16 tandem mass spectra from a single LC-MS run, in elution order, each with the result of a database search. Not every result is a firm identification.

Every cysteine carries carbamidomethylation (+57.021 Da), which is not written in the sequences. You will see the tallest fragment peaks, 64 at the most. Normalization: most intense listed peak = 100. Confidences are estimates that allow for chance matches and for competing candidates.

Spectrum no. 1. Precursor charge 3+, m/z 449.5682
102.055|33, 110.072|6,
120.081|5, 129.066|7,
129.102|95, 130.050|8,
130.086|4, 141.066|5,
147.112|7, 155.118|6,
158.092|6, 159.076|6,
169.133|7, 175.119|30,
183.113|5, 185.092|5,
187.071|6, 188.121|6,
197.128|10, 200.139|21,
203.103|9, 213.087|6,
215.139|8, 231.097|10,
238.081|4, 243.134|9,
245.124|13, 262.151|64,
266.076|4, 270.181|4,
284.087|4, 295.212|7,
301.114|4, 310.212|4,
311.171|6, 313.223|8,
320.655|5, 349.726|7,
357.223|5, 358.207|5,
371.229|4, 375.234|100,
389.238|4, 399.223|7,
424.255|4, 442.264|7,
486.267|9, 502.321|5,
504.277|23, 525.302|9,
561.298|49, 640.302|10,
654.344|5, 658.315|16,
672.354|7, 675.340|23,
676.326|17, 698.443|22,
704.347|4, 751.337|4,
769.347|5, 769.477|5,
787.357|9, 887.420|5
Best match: AKLQ[+0.9840]TENGELSR [high]
Ion assignments:
  175.119 y1
  262.151 y2
  375.234 y3
  188.121 y3^2
  504.277 y4
  561.298 y5
  675.340 y6
  200.139 b2
  313.223 b3
  442.264 b4
  672.354 b6
  158.092 y1-NH3
  245.124 y2-NH3
  357.223 y3-H2O
  358.207 y3-NH3
  486.267 y4-H2O
  658.315 y6-NH3
  787.357 y7-NH3
  887.420 y8-H2O
  183.113 b2-NH3
  295.212 b3-H2O
  424.255 b4-H2O
  525.302 b5-H2O
  654.344 b6-H2O
  159.076 int(GE-CO)
  187.071 int(GE)
  203.103 int(Q[+0.9840]T-CO)
  213.087 int(Q[+0.9840]T-H2O)
  215.139 int(LQ[+0.9840]-CO)
  231.097 int(Q[+0.9840]T)
  243.134 int(LQ[+0.9840])
  301.114 int(ENG)
  371.229 int(KLQ[+0.9840])
  102.055 imm E

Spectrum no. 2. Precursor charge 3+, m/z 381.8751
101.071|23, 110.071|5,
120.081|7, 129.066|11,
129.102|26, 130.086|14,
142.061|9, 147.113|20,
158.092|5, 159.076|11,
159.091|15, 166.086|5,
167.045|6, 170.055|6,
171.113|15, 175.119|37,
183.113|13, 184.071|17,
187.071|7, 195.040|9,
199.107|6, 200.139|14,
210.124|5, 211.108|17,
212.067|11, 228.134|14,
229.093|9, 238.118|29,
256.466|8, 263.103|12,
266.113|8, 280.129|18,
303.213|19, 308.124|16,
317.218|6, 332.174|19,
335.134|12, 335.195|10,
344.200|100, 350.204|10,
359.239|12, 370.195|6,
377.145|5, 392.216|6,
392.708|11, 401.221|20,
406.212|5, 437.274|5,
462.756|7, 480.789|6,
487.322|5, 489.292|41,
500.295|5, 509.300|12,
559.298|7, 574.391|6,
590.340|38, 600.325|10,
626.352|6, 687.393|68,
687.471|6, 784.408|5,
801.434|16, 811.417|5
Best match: NNLNPTWKR with an M+1 precursor [high]
Ion assignments:
  175.119 y1
  303.213 y2
  489.292 y3
  590.340 y4
  687.393 y5
  344.200 y5^2
  801.434 y6
  401.221 y6^2
  229.093 b2
  158.092 y1-NH3
  335.195 y5-H2O^2
  784.408 y6-NH3
  392.216 y6-H2O^2
  392.708 y6-NH3^2
  212.067 b2-NH3
  171.113 int(PT-CO)
  199.107 int(PT)
  200.139 int(NL-CO)
  228.134 int(NL)
  159.091 imm W

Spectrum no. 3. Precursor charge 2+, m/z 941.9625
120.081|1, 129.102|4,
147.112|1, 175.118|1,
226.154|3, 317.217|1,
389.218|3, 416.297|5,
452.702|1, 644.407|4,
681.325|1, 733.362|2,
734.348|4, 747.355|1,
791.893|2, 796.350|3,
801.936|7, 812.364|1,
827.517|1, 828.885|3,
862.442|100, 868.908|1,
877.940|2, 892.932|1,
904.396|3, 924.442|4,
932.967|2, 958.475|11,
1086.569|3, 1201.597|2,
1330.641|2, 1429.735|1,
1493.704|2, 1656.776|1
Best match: PKYYEDKPQGGACAGLK with an M+1 precursor [high]
Ion assignments:
  147.112 y1
  317.217 y3
  733.362 y8
  958.475 y10
  1086.569 y11
  1201.597 y12
  1330.641 y13
  1493.704 y14
  747.355 y14^2
  1656.776 y15
  828.885 y15^2
  892.932 y16^2
  226.154 b2
  389.218 b3
  681.325 b5
  796.350 b6
  924.442 b7
  129.102 y1-H2O

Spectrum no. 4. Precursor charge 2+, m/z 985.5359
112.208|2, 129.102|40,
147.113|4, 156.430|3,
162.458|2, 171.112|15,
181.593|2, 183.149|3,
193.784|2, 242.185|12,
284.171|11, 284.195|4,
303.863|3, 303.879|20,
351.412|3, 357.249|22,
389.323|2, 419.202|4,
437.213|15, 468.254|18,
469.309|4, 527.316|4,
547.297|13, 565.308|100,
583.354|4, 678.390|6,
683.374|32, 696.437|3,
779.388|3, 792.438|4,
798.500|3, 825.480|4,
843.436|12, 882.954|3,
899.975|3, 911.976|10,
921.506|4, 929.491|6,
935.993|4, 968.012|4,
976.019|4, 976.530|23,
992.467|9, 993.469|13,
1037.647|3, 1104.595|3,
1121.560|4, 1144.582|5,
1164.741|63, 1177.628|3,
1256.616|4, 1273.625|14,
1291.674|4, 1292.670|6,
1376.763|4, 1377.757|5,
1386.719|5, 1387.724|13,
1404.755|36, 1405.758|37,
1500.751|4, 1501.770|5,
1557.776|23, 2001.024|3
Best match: VALKGNIETNHNLPPSHK with an M+1 precursor [high]
Ion assignments:
  147.113 y1
  284.171 y2
  468.254 y4
  565.308 y5
  678.390 y6
  792.438 y7
  929.491 y8
  1144.582 y10
  1273.625 y11
  1386.719 y12
  1500.751 y13
  1557.776 y14
  779.388 y14^2
  899.975 y16^2
  171.112 b2
  284.195 b3
  469.309 b5
  583.354 b6
  696.437 b7
  825.480 b8
  1177.628 b11
  1291.674 b12
  1404.755 b13
  911.976 b17^2
  129.102 y1-H2O
  547.297 y5-H2O
  1387.724 b13-NH3
  1376.763 a13
  976.019 precursor-H2O^2
  242.185 int(LK)
  419.202 int(PPSH)
  1292.670 b12+i
  1377.757 a13+i
  1405.758 b13+i

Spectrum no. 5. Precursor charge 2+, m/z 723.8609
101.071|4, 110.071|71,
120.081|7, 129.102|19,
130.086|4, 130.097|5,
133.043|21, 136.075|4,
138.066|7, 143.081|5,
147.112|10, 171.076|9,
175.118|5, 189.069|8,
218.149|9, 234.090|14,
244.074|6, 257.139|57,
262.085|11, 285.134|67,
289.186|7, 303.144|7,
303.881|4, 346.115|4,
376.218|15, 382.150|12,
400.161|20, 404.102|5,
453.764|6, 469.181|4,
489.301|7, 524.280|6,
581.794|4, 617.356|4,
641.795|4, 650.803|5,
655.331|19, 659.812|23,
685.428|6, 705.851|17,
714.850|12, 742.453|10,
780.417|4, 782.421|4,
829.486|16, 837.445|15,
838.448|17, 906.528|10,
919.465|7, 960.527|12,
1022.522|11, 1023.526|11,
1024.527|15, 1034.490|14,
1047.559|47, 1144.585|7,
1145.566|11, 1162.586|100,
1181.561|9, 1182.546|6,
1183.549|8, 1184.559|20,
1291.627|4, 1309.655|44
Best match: HFN[+0.9840]SMSGPATLRK [high]
Ion assignments:
  147.112 y1
  685.428 y6
  742.453 y7
  829.486 y8
  960.527 y9
  1047.559 y10
  524.280 y10^2
  1162.586 y11
  581.794 y11^2
  1309.655 y12
  655.331 y12^2
  285.134 b2
  400.161 b3
  650.803 b12^2
  129.102 y1-H2O
  130.086 y1-NH3
  1144.585 y11-H2O
  1145.566 y11-NH3
  382.150 b3-H2O
  469.181 b4-H2O
  641.795 b12-H2O^2
  257.139 a2
  714.850 precursor-H2O^2
  110.071 imm H
  120.081 imm F

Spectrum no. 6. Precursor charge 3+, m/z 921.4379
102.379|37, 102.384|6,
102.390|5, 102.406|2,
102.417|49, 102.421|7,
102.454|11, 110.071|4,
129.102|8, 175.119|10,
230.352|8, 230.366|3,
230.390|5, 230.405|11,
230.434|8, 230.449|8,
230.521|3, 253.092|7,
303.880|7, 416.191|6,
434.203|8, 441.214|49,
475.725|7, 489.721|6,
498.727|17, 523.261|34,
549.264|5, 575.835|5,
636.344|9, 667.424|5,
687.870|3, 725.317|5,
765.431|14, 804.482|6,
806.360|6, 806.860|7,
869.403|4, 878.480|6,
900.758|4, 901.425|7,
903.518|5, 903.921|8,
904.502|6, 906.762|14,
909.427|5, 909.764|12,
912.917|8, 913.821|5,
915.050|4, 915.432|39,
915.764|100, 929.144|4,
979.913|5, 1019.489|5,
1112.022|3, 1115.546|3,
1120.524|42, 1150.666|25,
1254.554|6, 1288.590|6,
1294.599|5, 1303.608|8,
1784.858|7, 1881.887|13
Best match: RVLGQLHGGPSSCSATGTN[+0.9840]RSDQYGR [fairly high]
Ion assignments:
  175.119 y1
  523.261 y4
  725.317 y6
  441.214 y7^2
  498.727 y8^2
  979.913 y19^2
  1303.608 y25^2
  869.403 y25^3
  667.424 b6
  804.482 b7
  1881.887 b19
  1019.489 b20^2
  1120.524 b22^2
  1294.599 b25^2
  489.721 y8-H2O^2
  915.432 precursor-H2O^3
  915.764 precursor-NH3^3
  110.071 imm H

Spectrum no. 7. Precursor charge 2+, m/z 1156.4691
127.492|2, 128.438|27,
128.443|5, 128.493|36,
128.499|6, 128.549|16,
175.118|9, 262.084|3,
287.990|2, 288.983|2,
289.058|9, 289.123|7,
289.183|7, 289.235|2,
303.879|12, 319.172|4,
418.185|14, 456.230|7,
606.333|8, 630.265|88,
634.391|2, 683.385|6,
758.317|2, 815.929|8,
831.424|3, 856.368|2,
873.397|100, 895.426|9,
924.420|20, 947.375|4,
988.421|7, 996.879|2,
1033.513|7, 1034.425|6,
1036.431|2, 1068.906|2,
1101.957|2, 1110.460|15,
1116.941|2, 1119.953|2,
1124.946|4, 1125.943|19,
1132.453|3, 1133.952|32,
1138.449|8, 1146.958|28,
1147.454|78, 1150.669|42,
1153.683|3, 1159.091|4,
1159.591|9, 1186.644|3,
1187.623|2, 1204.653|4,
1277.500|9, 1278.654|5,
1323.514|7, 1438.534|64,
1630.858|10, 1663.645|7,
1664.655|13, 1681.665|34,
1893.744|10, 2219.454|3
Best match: TCRPDQFECEDGSCIHGSR with an M+1 precursor [high]
Ion assignments:
  175.118 y1
  319.172 y3
  456.230 y4
  873.397 y8
  988.421 y9
  1277.500 y11
  1681.665 y14
  1893.744 y16
  947.375 y16^2
  262.084 b2
  418.185 b3
  630.265 b5
  758.317 b6
  1034.425 b8
  1323.514 b10
  1438.534 b11
  996.879 b16^2
  1068.906 b18^2
  856.368 y8-NH3
  1663.645 y14-H2O
  1146.958 precursor-H2O^2
  1147.454 precursor-NH3^2
  1664.655 y14-H2O+i

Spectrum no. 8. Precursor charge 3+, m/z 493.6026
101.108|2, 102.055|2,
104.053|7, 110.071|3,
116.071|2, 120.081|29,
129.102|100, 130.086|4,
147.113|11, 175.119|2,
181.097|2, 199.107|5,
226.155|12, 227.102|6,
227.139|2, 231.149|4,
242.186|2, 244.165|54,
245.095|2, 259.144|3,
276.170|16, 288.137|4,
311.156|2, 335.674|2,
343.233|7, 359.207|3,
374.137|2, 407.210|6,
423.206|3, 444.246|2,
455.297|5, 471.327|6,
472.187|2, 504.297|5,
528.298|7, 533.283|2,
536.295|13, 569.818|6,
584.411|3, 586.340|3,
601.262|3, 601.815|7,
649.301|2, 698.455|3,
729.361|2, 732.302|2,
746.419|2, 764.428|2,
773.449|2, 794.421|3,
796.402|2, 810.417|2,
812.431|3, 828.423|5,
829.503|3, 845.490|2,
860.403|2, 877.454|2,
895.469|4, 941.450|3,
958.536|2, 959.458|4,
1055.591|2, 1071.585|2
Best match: FKM[+15.9949]PEMNIKVPK with an M+1 precursor [low]; else FKMP[+15.9949]EMNIKVPK with an M+1 precursor [very low]; else FKMPEM[+15.9949]NIKVPK with an M+1 precursor [very low]
Ion assignments (top candidate):
  147.113 y1
  244.165 y2
  343.233 y3
  471.327 y4
  584.411 y5
  698.455 y6
  958.536 y8
  1055.591 y9
  528.298 y9^2
  601.815 y10^2
  444.246 y11^3
  276.170 b2
  423.206 b3
  649.301 b5
  129.102 y1-H2O
  130.086 y1-NH3
  226.155 y2-H2O
  227.139 y2-NH3
  569.818 y10-CH4SO^2
  259.144 b2-NH3
  359.207 b3-CH4SO
  199.107 int(PE-CO)
  227.102 int(PE)
  242.186 int(IK)
  245.095 int(M[+15.9949]P)
  374.137 int(M[+15.9949]PE)
  455.297 int(NIKV)
  472.187 int(PEMN)
  101.108 imm K
  102.055 imm E
  104.053 imm M
  120.081 imm F

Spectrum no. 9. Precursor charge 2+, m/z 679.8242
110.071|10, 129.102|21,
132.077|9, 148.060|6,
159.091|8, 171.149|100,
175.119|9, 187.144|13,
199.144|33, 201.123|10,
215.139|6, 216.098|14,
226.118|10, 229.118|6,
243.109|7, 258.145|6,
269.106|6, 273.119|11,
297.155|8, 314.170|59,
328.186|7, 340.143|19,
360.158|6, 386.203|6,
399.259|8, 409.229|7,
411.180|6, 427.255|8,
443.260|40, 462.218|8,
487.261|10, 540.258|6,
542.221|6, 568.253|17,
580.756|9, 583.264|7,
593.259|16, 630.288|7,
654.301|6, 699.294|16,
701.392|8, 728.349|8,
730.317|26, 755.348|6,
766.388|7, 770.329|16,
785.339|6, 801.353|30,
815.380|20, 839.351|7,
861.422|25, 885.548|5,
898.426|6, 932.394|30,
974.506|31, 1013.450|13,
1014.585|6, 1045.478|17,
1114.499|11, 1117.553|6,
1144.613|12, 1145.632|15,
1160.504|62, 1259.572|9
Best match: VVDLMAHMAS[+27.9949]KE [fairly high]
Ion assignments:
  148.060 y1
  462.218 y4
  593.259 y5
  730.317 y6
  801.353 y7
  932.394 y8
  1045.478 y9
  1160.504 y10
  580.756 y10^2
  1259.572 y11
  630.288 y11^2
  199.144 b2
  314.170 b3
  427.255 b4
  766.388 b7
  258.145 y2-H2O
  171.149 a2
  399.259 a4
  201.123 int(DL-CO)
  229.118 int(DL)
  269.106 int(HM)
  328.186 int(VDL)
  340.143 int(MAH)
  360.158 int(DLM)
  411.180 int(AHMA)
  110.071 imm H

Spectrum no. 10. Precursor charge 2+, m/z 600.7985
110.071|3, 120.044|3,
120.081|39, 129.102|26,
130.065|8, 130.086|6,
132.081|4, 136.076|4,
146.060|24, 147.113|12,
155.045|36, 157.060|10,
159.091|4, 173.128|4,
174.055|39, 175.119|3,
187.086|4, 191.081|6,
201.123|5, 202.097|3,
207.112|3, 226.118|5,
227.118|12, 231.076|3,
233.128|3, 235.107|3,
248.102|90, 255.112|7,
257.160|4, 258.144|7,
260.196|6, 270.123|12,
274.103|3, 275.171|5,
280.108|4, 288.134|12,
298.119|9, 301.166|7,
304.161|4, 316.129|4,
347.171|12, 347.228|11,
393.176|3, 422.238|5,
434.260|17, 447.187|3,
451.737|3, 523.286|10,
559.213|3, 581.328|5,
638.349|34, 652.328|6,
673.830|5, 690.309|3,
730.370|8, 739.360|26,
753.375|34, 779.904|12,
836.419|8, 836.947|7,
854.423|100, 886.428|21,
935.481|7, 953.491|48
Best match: GW[+3.9949]VTDGFSSLK [fairly high]
Ion assignments:
  147.113 y1
  260.196 y2
  347.228 y3
  434.260 y4
  581.328 y5
  638.349 y6
  753.375 y7
  854.423 y8
  953.491 y9
  248.102 b2
  347.171 b3
  129.102 y1-H2O
  130.086 y1-NH3
  836.419 y8-H2O
  935.481 y9-H2O
  173.128 int(VT-CO)
  201.123 int(VT)
  207.112 int(FS-CO)
  235.107 int(FS)
  274.103 int(TDG)
  120.081 imm F
  159.091 imm W

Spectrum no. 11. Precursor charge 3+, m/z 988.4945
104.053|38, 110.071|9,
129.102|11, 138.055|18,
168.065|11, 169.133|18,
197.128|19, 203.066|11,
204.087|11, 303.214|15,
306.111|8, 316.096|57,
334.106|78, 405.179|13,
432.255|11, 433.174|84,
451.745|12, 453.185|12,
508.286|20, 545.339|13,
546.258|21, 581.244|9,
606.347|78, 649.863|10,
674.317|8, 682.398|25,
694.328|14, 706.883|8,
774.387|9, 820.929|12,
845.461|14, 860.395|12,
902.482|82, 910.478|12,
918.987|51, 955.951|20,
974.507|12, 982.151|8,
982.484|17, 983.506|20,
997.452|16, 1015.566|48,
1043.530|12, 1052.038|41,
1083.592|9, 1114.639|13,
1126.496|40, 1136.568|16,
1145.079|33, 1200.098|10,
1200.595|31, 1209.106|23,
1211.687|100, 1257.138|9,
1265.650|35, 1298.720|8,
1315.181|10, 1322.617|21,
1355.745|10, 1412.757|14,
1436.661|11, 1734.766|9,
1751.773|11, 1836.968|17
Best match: DSMVIQWHEPVNNGGSPVIGYHLERK with an M+1 precursor [high]
Ion assignments:
  303.214 y2
  432.255 y3
  545.339 y4
  682.398 y5
  845.461 y6
  902.482 y7
  451.745 y7^2
  1015.566 y8
  508.286 y8^2
  1114.639 y9
  1211.687 y10
  606.347 y10^2
  1298.720 y11
  649.863 y11^2
  1355.745 y12
  1412.757 y13
  706.883 y13^2
  820.929 y15^2
  1836.968 y17
  918.987 y17^2
  983.506 y18^2
  1052.038 y19^2
  1145.079 y20^2
  1209.106 y21^2
  1265.650 y22^2
  1315.181 y23^2
  203.066 b2
  334.106 b3
  433.174 b4
  546.258 b5
  674.317 b6
  860.395 b7
  997.452 b8
  1126.496 b9
  1322.617 b11
  1436.661 b12
  1751.773 b16
  129.102 y1-H2O
  910.478 y17-NH3^2
  974.507 y18-H2O^2
  1043.530 y19-NH3^2
  1136.568 y20-NH3^2
  1200.098 y21-H2O^2
  1200.595 y21-NH3^2
  1257.138 y22-NH3^2
  316.096 b3-H2O
  306.111 a3
  405.179 a4
  982.151 precursor-H2O^3
  982.484 precursor-NH3^3
  169.133 int(PV-CO)
  197.128 int(PV)
  453.185 int(WHE)
  581.244 int(QWHE)
  104.053 imm M
  110.071 imm H

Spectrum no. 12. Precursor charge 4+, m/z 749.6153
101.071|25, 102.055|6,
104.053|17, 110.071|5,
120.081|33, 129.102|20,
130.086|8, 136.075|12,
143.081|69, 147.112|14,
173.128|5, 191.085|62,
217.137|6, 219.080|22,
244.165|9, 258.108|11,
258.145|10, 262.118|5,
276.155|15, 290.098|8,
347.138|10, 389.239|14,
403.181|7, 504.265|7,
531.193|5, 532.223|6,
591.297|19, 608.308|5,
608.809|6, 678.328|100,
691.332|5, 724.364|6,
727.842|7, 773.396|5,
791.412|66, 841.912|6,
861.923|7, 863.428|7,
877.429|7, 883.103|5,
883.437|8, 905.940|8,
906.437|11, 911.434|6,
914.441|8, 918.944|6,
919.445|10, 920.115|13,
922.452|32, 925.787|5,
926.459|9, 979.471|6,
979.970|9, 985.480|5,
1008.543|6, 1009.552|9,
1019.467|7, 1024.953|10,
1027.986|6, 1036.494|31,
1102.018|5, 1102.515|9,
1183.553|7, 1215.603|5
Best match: SMQETVNKLHQKEEQFNMLSSDLEK with an M+2 precursor [high]
Ion assignments:
  147.112 y1
  276.155 y2
  389.239 y3
  504.265 y4
  591.297 y5
  678.328 y6
  791.412 y7
  922.452 y8
  1036.494 y9
  1183.553 y10
  883.103 y22^3
  925.787 y23^3
  219.080 b2
  347.138 b3
  841.912 b14^2
  905.940 b15^2
  979.471 b16^2
  691.332 b17^3
  1102.018 b18^2
  129.102 y1-H2O
  130.086 y1-NH3
  258.145 y2-H2O
  1019.467 y9-NH3
  1027.986 b17-NH3^2
  191.085 a2
  258.108 int(QE)
  262.118 int(FN)
  290.098 int(SSD)
  403.181 int(LSSD)
  101.071 imm Q
  102.055 imm E
  104.053 imm M
  110.071 imm H
  120.081 imm F
  883.437 y22^3+i
  906.437 b15^2+i
  979.970 b16^2+i
  1102.515 b18^2+i

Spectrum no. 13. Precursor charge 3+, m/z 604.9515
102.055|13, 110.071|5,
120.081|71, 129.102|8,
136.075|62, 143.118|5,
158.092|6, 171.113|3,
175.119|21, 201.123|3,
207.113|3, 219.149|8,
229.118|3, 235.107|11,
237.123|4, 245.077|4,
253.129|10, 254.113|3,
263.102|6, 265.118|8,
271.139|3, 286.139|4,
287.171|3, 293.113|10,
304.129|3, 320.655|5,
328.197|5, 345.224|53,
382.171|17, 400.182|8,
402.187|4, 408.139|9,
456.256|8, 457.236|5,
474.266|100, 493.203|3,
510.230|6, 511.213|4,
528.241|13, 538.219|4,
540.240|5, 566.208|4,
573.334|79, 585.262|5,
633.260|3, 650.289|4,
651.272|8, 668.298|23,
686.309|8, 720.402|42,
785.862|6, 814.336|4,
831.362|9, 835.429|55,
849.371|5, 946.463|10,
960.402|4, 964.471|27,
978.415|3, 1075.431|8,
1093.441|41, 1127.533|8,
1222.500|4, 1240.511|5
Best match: [+27.9949]-NKEQGTYEDFVEGLR [fairly high]
Ion assignments:
  175.119 y1
  345.224 y3
  474.266 y4
  573.334 y5
  287.171 y5^2
  720.402 y6
  835.429 y7
  964.471 y8
  1127.533 y9
  271.139 b2
  136.075 b2^2
  400.182 b3
  528.241 b4
  585.262 b5
  686.309 b6
  849.371 b7
  978.415 b8
  1093.441 b9
  1240.511 b10
  158.092 y1-NH3
  328.197 y3-NH3
  456.256 y4-H2O
  457.236 y4-NH3
  946.463 y8-H2O
  253.129 b2-H2O
  254.113 b2-NH3
  382.171 b3-H2O
  510.230 b4-H2O
  511.213 b4-NH3
  668.298 b6-H2O
  831.362 b7-H2O
  960.402 b8-H2O
  1075.431 b9-H2O
  538.219 b9-H2O^2
  1222.500 b10-H2O
  143.118 int(GL-CO)
  171.113 int(GL)
  201.123 int(VE-CO)
  229.118 int(VE)
  235.107 int(DF-CO)
  237.123 int(TY-CO)
  245.077 int(ED)
  263.102 int(DF)
  265.118 int(TY)
  286.139 int(VEG)
  293.113 int(YE)
  408.139 int(YED)
  102.055 imm E
  120.081 imm F

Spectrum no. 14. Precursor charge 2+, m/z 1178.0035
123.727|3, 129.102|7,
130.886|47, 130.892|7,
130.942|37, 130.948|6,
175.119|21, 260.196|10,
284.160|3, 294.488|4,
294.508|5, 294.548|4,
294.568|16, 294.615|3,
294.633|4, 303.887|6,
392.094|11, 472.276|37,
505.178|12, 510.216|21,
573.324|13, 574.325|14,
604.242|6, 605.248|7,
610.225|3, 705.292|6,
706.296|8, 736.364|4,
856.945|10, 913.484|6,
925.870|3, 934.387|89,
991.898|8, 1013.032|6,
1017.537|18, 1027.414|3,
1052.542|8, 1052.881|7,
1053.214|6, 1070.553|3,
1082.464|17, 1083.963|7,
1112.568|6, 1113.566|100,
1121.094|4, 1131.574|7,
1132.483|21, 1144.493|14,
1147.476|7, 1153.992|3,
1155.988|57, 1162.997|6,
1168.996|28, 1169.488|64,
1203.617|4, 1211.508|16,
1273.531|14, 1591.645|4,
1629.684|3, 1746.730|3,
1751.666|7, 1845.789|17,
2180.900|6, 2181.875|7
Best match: TSLADVCFVEEQNNVYCER + a sodium ion in place of a proton (+21.982 Da) (site open) [fairly high]
Ion assignments:
  175.119 y1
  1082.464 y8
  1211.508 y9
  1746.730 y13
  1845.789 y14
  991.898 y15^2
  1027.414 y16^2
  1083.963 y17^2
  510.216 b5
  1144.493 b10
  1273.531 b11
  1629.684 b14
  2180.900 b18
  610.225 y4-NH3
  284.160 b3-H2O
  1168.996 precursor-H2O^2
  1169.488 precursor-NH3^2

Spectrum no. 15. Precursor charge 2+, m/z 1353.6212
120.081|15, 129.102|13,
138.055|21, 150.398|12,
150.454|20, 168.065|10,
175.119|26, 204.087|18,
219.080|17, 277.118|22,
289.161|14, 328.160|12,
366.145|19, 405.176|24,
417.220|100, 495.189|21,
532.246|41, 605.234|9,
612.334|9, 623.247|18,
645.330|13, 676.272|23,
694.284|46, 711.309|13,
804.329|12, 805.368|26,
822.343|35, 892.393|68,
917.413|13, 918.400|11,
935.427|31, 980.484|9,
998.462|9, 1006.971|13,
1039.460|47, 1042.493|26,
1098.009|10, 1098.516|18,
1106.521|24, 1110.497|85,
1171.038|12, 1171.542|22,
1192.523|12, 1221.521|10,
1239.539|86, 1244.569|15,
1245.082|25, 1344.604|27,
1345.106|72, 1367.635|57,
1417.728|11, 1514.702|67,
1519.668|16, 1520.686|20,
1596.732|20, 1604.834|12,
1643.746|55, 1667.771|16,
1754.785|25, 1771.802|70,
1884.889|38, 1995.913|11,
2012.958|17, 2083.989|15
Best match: SMFEQAQIQEFKEAFSCIDQNR [high]
Ion assignments:
  175.119 y1
  289.161 y2
  417.220 y3
  532.246 y4
  645.330 y5
  805.368 y6
  892.393 y7
  1039.460 y8
  1110.497 y9
  1239.539 y10
  1367.635 y11
  1514.702 y12
  1643.746 y13
  1771.802 y14
  1884.889 y15
  2012.958 y16
  1006.971 y16^2
  2083.989 y17
  1042.493 y17^2
  1106.521 y18^2
  1171.038 y19^2
  1244.569 y20^2
  219.080 b2
  366.145 b3
  495.189 b4
  623.247 b5
  694.284 b6
  822.343 b7
  935.427 b8
  1192.523 b10
  1596.732 b13
  1667.771 b14
  1221.521 y10-H2O
  1754.785 y14-NH3
  1995.913 y16-NH3
  998.462 y16-NH3^2
  1098.009 y18-NH3^2
  605.234 b5-H2O
  676.272 b6-H2O
  804.329 b7-H2O
  917.413 b8-H2O
  918.400 b8-NH3
  1344.604 precursor-H2O^2
  1345.106 precursor-NH3^2
  277.118 int(FE)
  328.160 int(QAQ)
  405.176 int(FEQ)
  120.081 imm F
  1098.516 y18-NH3^2+i
  1171.542 y19^2+i

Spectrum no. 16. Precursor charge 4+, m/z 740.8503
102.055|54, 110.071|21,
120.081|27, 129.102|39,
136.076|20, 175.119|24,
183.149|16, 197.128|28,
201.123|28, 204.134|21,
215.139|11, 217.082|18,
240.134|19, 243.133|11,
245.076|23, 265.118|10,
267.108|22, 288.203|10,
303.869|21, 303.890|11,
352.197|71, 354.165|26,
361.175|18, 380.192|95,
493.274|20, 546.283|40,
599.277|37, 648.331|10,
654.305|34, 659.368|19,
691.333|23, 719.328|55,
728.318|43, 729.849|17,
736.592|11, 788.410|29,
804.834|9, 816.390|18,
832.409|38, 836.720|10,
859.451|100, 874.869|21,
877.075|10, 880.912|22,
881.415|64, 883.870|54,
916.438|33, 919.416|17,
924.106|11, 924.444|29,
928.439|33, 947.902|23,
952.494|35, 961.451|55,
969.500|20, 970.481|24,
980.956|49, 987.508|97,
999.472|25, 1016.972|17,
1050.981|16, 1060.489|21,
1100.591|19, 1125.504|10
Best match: QLEAEKM[+31.9898]ELQSALEEAEASLEHEEGK [very low]
Ion assignments:
  204.134 y2
  599.277 y5
  728.318 y6
  928.439 y8
  999.472 y9
  881.415 b15^2
  1016.972 b18^2
  1060.489 b19^2
  129.102 y1-H2O
  354.165 b3-NH3
  736.592 precursor-NH3^4
  102.055 imm E
  110.071 imm H

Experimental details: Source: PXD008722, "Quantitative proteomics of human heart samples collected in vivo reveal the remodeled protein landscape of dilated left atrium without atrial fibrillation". The sample material stems from Homo sapiens. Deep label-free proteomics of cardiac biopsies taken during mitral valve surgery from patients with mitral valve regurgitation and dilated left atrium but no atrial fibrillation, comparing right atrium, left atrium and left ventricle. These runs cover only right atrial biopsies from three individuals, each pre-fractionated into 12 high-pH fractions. Experimental condition: material: right atrium biopsy; clinical group: mitral valve regurgitation; fraction: 2. Peptides were produced with trypsin as the protease. The instrument was Q Exactive, and the fragmentation method was HCD.